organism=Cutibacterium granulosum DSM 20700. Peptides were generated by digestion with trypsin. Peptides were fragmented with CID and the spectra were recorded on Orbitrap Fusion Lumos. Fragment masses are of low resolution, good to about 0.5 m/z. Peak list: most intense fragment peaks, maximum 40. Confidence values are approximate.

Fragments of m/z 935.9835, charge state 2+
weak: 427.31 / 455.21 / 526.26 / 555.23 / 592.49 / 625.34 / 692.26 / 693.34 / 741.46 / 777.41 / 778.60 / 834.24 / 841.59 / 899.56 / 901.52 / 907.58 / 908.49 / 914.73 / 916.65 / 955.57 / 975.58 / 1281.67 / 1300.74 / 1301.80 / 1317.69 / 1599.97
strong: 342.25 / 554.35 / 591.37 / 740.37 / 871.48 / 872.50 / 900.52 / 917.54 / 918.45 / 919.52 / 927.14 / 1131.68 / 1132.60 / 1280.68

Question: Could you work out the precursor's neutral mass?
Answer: Neutral mass = 2 × (m/z − 1.00728) = 1869.952 Da.

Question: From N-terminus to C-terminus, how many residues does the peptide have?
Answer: Residues: 16.

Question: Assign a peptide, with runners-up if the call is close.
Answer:
* FGHLVADTNPVEYRPR 0.99

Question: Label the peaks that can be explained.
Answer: 342.25 b3+, 427.31 a4+, 455.21 b4+, 526.26 a5+, 554.35 b5+, 555.23 b5+ M+1, 591.37 y4+, 592.49 y4+ M+1, 625.34 b6+, 740.37 b7+, 741.46 b7+ M+1, 834.24 y14++, 841.59 b8+, 899.56 y7-NH3+, 916.65 y7+, 927.14 precursor-H2O++, 955.57 b9+, 1131.68 y9+, 1132.60 y9+ M+1, 1280.68 b12+, 1281.67 b12+ M+1, 1300.74 y11-NH3+, 1301.80 y11-NH3+ M+1, 1317.69 y11+, 1599.97 b14+